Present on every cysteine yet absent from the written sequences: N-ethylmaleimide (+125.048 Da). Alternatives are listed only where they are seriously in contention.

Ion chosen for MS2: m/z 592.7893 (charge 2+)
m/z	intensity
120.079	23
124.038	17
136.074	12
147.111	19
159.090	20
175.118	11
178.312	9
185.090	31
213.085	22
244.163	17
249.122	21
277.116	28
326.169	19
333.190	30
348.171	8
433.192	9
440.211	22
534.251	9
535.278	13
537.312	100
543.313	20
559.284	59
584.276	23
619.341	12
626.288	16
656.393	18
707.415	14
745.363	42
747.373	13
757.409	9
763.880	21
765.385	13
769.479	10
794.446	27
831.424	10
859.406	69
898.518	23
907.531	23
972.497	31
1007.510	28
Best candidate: DPLNWPEWK
Match confidence: 99%
Mods: none; Molecular formula: C57H77N13O15; Monoisotopic mass: 1183.5662 Da; Precursor error: -1.8 ppm; Bonds covered: 7 of 8; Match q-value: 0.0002; Neutral mass: 1183.564 Da
Peaks accounted for:
y1: 147.11
imm. W: 159.09
a2: 185.09
b2: 213.09
b3: 326.17
y2: 333.19
b4: 440.21
y8^2+: 535.28
y4: 559.28
prec-NH3^2+: 584.28
b5: 626.29
y5: 745.36
y6: 859.41
y7: 972.50

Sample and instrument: The study's record names Yarrowia lipolytica and Rhodotorula toruloides. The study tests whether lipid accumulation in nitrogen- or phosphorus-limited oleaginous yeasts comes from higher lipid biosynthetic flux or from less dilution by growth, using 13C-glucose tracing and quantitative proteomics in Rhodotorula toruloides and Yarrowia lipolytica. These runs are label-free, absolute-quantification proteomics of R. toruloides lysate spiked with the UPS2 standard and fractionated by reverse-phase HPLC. Sample details: strain: IFO0880; material: cells; method: label-free data-dependent acquisition, Orbitrap Fusion Lumos. The protease here was trypsin. Fragmentation type: HCD.